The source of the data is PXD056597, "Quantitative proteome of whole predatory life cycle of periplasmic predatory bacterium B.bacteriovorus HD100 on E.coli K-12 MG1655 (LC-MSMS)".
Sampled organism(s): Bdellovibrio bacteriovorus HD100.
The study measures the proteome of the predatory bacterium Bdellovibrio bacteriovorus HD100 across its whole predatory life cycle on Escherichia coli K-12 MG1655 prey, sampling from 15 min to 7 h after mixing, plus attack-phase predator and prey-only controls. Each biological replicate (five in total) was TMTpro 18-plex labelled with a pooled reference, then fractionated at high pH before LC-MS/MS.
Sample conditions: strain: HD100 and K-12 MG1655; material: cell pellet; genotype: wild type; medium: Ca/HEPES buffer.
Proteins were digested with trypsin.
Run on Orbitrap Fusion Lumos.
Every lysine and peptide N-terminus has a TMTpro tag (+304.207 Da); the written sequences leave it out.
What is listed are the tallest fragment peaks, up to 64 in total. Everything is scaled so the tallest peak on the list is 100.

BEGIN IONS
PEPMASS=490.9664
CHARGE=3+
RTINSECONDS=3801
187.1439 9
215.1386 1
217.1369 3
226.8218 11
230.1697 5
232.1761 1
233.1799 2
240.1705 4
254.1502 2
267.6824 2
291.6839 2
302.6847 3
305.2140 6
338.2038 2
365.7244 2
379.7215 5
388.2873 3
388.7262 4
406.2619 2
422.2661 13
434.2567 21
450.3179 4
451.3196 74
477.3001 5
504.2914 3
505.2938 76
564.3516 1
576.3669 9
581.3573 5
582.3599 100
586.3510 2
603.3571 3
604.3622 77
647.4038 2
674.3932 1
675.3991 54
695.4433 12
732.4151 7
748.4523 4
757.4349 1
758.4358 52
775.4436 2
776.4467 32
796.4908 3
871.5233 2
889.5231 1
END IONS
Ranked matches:
  EAVATIMK (0.99)
Mods: only the fixed ones | Formula: C53[13C]14H117N11[15N]4O18S | Precursor mass error: +0.1 ppm | Share of listed intensity explained: 86% | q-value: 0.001 | Source protein: Large ribosomal subunit protein bL17 (rplQ, Q6MJ37) | Residues: 75-82 | Taxon: Bdellovibrio bacteriovorus | Measured neutral mass: 1469.877 Da | Residues the ladder does not order: none
Fragment matches:
187.1439 → int(TI-CO)
215.1386 → int(TI)
291.6839 → y2²⁺
305.2140 → intact tag
406.2619 → a1
434.2567 → b1
451.3196 → y1
477.3001 → a2
505.2938 → b2
564.3516 → y2-H2O
576.3669 → a3
582.3599 → y2
586.3510 → b3-H2O
604.3622 → b3
647.4038 → a4
675.3991 → b4
695.4433 → y3
748.4523 → a5
758.4358 → b5-H2O
776.4467 → b5
796.4908 → y4
871.5233 → b6-H2O
889.5231 → b6